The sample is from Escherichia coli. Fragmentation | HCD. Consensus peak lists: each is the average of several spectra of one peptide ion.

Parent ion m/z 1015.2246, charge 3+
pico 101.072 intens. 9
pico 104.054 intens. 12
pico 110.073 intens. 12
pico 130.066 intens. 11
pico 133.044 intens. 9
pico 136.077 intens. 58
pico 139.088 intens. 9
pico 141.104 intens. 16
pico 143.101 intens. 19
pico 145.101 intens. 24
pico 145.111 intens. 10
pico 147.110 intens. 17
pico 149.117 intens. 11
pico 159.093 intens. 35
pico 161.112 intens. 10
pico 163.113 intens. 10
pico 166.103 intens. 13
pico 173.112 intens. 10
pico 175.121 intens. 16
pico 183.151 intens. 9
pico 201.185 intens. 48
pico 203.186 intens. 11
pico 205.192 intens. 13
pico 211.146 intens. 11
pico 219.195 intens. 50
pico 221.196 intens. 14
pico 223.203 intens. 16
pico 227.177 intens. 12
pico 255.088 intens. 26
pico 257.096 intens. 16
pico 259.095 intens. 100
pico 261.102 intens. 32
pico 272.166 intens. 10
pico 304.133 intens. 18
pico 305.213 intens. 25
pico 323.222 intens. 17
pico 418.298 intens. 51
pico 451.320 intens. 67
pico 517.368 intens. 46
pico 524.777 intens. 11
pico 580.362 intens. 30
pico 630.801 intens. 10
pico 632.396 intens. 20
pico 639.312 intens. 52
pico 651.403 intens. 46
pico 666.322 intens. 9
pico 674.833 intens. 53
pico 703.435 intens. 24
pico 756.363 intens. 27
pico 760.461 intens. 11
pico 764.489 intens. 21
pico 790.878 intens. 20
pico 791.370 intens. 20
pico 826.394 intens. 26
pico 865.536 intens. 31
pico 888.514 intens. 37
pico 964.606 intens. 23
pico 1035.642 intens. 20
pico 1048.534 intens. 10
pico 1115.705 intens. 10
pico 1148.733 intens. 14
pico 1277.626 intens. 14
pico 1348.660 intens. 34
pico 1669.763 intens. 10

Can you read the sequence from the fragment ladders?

The precursor appears at m/z 1015.2246 with charge 3+; its neutral mass is 3042.652 Da.

The y-ion series, read from the C-terminus, with a start of 19.018 (water plus a proton):
y1 451.320: +432.302 = K(+304.21)
y2 580.362: +129.042 = E
y3 651.403: +71.041 = A
y4 764.489: +113.086 = L/I
y5 865.536: +101.047 = T
y6 964.606: +99.070 = V
y7 1035.642: +71.036 = A
y8 1148.733: +113.091 = L/I
Intact peptide (MH+) less the final y ion: 1894.93 = a stretch of undetermined residues

b fragments, read from the N-terminus, starting with one proton (1.007):
b1 418.298: +417.291 = L/I with the terminal +304.21
b2 517.368: +99.070 = V
b3 632.396: +115.028 = D
b4 703.435: +71.039 = A
b5 760.461: +57.026 = G
b6 888.514: +128.053 = Q
b ion 1048.534: +160.020 = a mass that would fit C + G
b ion 1348.660: +300.126 = a mass that would fit H + Y, or N + W

Across the two ladders, b 1348.660 to the complement of y 1148.733: 547.27 = a stretch of undetermined residues

Reading, N- to C-terminus: [iTRAQ8plex]-LVDAGQ<160.020><300.126><547.27>LAVTLAEK[iTRAQ8plex] (unresolved stretches are given as masses). L = Leu or Ile.

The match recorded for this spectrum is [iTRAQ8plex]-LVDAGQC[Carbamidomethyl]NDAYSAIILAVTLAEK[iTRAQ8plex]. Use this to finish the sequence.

160.020: C[Carbamidomethyl], 160.031 by calculation
300.126: NDA, 300.107 by calculation
547.27: YSAII, 547.301 by calculation
Whole peptide: calculated 3042.652 Da, measured 3042.652.

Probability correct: 99%
Peak annotations: 101.07 is Q immonium | 133.04 is C(cam) immonium | 136.08 is Y immonium | 272.17 is internal SAI | 305.21 is tag ion | 418.30 is b1 | 451.32 is y1 | 517.37 is b2 | 580.36 is y2 | 632.40 is b3 | 651.40 is y3 | 703.44 is b4 | 760.46 is b5 | 764.49 is y4 | 865.54 is y5 | 888.51 is b6 | 964.61 is y6 | 1035.64 is y7 | 1048.53 is b7 | 1148.73 is y8 | 1277.63 is b9 | 1348.66 is b10